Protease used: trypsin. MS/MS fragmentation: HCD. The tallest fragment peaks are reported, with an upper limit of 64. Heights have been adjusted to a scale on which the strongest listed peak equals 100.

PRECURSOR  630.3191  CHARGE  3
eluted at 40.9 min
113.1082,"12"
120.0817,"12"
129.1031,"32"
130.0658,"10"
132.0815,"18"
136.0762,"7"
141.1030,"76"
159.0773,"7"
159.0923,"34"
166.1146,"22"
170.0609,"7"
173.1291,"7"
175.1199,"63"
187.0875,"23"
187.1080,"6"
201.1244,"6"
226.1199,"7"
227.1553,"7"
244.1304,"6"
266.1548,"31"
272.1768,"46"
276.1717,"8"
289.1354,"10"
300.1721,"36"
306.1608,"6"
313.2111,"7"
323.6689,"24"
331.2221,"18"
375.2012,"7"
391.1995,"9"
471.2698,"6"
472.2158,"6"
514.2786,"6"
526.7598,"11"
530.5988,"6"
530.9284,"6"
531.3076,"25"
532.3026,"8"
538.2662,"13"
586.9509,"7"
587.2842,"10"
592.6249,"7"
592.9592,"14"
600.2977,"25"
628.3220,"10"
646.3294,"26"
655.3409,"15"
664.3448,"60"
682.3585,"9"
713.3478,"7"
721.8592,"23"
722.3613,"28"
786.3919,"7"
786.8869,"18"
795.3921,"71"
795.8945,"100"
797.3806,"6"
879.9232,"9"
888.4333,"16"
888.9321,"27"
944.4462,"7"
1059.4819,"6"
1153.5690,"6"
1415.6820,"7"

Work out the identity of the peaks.
795.8945  y12 2+ iso1
795.3921  y12 2+
175.1199  y1
664.3448  y10 2+
272.1768  a2
300.1721  b2
159.0923  imm(W)
266.1548  y4 2+
722.3613  y11 2+ iso1
888.9321  y13 2+ iso1
646.3294  y5
600.2977  y9 2+
531.3076  y4
323.6689  y5 2+
721.8592  y11 2+
166.1146  y2 2+
786.8869  y12-NH3 2+
331.2221  y2
888.4333  y13 2+
655.3409  y10-H2O 2+
538.2662  internal FDKF
120.0817  imm(F)
526.7598  y8 2+
628.3220  y5-H2O
879.9232  y13-NH3 2+
391.1995  internal FDK
276.1717  internal KF
313.2111  y2-H2O
136.0762  imm(Y)
786.3919  y12-H2O 2+
713.3478  y11-NH3 2+
592.6249  y13 3+
530.9284  y12 3+ iso1
514.2786  y4-NH3
472.2158  internal DAER
244.1304  internal DK
530.5988  y12 3+

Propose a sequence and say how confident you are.
IWFDKFKYDDAERR (99%)